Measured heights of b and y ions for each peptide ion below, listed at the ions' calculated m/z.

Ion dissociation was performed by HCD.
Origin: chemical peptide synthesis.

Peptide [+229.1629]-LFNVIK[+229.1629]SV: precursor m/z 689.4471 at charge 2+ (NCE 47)
x: 604.366 | I: 100 | ion: b3
x: 343.254 | I: 72 | ion: b1
x: 490.323 | I: 38 | ion: b2
x: 703.434 | I: 38 | ion: b4
x: 562.376 | I: 30 | ion: y3
x: 816.518 | I: 12 | ion: b5
x: 774.529 | I: 6 | ion: y5
x: 888.572 | I: 5 | ion: y6
x: 1035.640 | I: 4 | ion: y7
x: 587.392 | I: 3 | ion: b6^2+
x: 518.324 | I: 2 | ion: y7^2+

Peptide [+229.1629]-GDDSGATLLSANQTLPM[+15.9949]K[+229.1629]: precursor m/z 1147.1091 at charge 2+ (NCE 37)
x: 517.246 | I: 100 | ion: b3
x: 620.364 | I: 82 | ion: y3
x: 376.276 | I: 64 | ion: y1
x: 946.468 | I: 55 | ion: b8
x: 833.384 | I: 50 | ion: b7
x: 1059.552 | I: 45 | ion: b9
x: 732.336 | I: 36 | ion: b6
x: 402.219 | I: 34 | ion: b2
x: 661.299 | I: 18 | ion: b5
x: 604.278 | I: 14 | ion: b4
x: 1217.621 | I: 11 | ion: b11
x: 287.192 | I: 9 | ion: b1
x: 1331.664 | I: 9 | ion: b12
x: 1459.723 | I: 9 | ion: b13
x: 733.448 | I: 7 | ion: y4
x: 1234.666 | I: 7 | ion: y9
x: 1560.770 | I: 7 | ion: b14
x: 1673.854 | I: 7 | ion: b15

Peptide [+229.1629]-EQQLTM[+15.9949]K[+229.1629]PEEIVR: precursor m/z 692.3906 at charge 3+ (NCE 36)
x: 175.119 | I: 100 | ion: y1
x: 742.409 | I: 50 | ion: y6
x: 615.330 | I: 42 | ion: b3
x: 359.213 | I: 25 | ion: b1
x: 487.271 | I: 25 | ion: b2
x: 667.381 | I: 25 | ion: b7^2+
x: 844.950 | I: 25 | ion: b10^2+
x: 387.271 | I: 17 | ion: y3
x: 516.314 | I: 17 | ion: y4
x: 550.337 | I: 17 | ion: y7^2+
x: 728.414 | I: 17 | ion: b4
x: 829.462 | I: 17 | ion: b5
x: 901.492 | I: 17 | ion: b11^2+
x: 951.026 | I: 17 | ion: b12^2+

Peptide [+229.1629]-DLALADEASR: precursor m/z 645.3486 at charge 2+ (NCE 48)
x: 345.197 | I: 100 | ion: b1
x: 529.318 | I: 65 | ion: b3
x: 175.119 | I: 57 | ion: y1
x: 462.231 | I: 44 | ion: y4
x: 458.281 | I: 43 | ion: b2
x: 333.188 | I: 29 | ion: y3
x: 642.402 | I: 25 | ion: b4
x: 828.466 | I: 17 | ion: b6
x: 262.151 | I: 9 | ion: y2
x: 713.440 | I: 6 | ion: b5
x: 945.500 | I: 6 | ion: y9
x: 577.258 | I: 3 | ion: y5
x: 648.295 | I: 3 | ion: y6
x: 832.416 | I: 3 | ion: y8
x: 761.379 | I: 2 | ion: y7
x: 957.509 | I: 2 | ion: b7

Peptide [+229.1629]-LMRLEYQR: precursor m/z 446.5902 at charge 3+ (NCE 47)
x: 343.254 | I: 100 | ion: b1
x: 175.119 | I: 94 | ion: y1
x: 315.702 | I: 43 | ion: b3^2+
x: 466.241 | I: 40 | ion: y3
x: 474.295 | I: 37 | ion: b2
x: 436.765 | I: 27 | ion: b5^2+
x: 595.283 | I: 25 | ion: y4
x: 303.178 | I: 17 | ion: y2
x: 708.367 | I: 17 | ion: y5
x: 498.258 | I: 6 | ion: y7^2+
x: 372.244 | I: 5 | ion: b4^2+
x: 432.738 | I: 2 | ion: y6^2+
x: 518.297 | I: 2 | ion: b6^2+
x: 582.326 | I: 2 | ion: b7^2+
x: 630.396 | I: 1 | ion: b3
x: 872.523 | I: 1 | ion: b5

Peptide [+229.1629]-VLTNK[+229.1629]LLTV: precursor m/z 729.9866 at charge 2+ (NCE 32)
x: 620.923 | I: 100 | ion: b7^2+
x: 671.447 | I: 54 | ion: b8^2+
x: 564.381 | I: 51 | ion: b6^2+
x: 329.239 | I: 27 | ion: b1
x: 507.839 | I: 23 | ion: b5^2+
x: 1130.735 | I: 20 | ion: y8
x: 442.323 | I: 14 | ion: b2
x: 1017.651 | I: 10 | ion: y7
x: 543.370 | I: 8 | ion: b3
x: 916.603 | I: 6 | ion: y6
x: 802.560 | I: 4 | ion: y5
x: 219.134 | I: 2 | ion: y2

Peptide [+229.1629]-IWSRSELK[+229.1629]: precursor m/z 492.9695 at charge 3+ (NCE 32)
x: 376.276 | I: 100 | ion: y1
x: 489.360 | I: 91 | ion: y2
x: 705.434 | I: 61 | ion: y4
x: 494.774 | I: 60 | ion: b6^2+
x: 567.827 | I: 58 | ion: y7^2+
x: 386.737 | I: 52 | ion: b4^2+
x: 343.254 | I: 40 | ion: b1
x: 529.334 | I: 28 | ion: b2
x: 618.402 | I: 27 | ion: y3
x: 616.366 | I: 23 | ion: b3
x: 551.316 | I: 14 | ion: b7^2+
x: 474.787 | I: 10 | ion: y6^2+
x: 430.253 | I: 9 | ion: b5^2+
x: 245.184 | I: 6 | ion: y2^2+
x: 431.271 | I: 3 | ion: y5^2+
x: 988.541 | I: 3 | ion: b6

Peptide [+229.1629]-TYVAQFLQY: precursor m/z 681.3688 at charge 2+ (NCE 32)
x: 792.445 | I: 100 | ion: b5
x: 939.514 | I: 73 | ion: b6
x: 593.350 | I: 26 | ion: b3
x: 664.387 | I: 26 | ion: b4
x: 1052.598 | I: 26 | ion: b7
x: 310.140 | I: 7 | ion: y2
x: 494.281 | I: 6 | ion: b2
x: 182.081 | I: 4 | ion: y1
x: 331.218 | I: 2 | ion: b1
x: 1180.656 | I: 2 | ion: b8
x: 423.224 | I: 1 | ion: y3